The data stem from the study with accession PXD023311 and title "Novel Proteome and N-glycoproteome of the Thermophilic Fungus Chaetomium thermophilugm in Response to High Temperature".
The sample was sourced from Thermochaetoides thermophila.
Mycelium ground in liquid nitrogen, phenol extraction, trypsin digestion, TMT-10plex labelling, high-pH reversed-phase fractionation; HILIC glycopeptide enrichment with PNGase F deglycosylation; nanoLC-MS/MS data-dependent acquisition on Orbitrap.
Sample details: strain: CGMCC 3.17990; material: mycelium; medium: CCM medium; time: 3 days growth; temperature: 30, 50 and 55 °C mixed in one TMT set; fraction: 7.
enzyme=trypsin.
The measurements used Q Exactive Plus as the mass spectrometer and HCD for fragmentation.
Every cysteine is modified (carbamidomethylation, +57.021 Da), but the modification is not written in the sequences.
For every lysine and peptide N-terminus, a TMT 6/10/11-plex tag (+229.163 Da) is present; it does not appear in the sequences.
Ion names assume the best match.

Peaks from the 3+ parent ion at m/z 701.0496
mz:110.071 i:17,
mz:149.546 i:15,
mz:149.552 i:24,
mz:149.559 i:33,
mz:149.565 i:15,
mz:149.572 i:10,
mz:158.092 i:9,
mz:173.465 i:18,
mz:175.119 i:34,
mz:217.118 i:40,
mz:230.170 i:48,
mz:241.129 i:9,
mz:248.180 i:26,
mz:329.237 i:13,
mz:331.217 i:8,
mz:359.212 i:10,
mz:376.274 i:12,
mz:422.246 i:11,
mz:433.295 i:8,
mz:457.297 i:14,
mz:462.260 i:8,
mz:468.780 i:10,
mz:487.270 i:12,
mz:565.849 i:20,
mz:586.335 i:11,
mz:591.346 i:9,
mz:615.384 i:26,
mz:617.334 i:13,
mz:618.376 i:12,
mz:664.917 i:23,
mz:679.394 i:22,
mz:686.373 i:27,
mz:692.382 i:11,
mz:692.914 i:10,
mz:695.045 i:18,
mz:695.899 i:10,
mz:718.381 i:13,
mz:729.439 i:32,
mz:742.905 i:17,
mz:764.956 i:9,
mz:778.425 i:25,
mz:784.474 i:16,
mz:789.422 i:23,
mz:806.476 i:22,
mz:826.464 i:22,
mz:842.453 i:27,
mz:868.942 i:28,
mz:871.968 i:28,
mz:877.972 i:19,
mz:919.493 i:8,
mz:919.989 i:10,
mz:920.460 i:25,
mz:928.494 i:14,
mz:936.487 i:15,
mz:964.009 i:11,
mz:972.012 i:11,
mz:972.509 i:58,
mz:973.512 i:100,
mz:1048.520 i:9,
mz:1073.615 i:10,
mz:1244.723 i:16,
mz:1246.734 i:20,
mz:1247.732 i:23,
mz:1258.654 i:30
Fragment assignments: y1 (175.119), y6 (617.334), y7 (718.381), y8 (789.422), y9 (920.460), y10 (1048.520), y12 (1258.654), y16++ (871.968), b1 (359.212), b2 (487.270), b3 (586.335), b5++ (422.246), b8++ (591.346), b10++ (692.382), b11++ (742.905), b12++ (778.425), b13++ (842.453), b14++ (877.972), b15++ (928.494), b16++ (964.009), y1-NH3 (158.092), b5-NH3 (826.464), b6-NH3++ (462.260), b15-H2O++ (919.493), b15-NH3++ (919.989), a1 (331.217), prec-H2O+++ (695.045), whole tag (230.170)
First choice: EQVTRPLQMATAQATAR
Confidence: 0.99
PTMs: only the fixed ones
Chemical formula: C85[13C]4H154N27[15N]O28S
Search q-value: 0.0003
Source protein: 116 kDa u5 small nuclear ribonucleoprotein component-like protein (CTHT_0054900, G0SBV2)
Residues: 931-947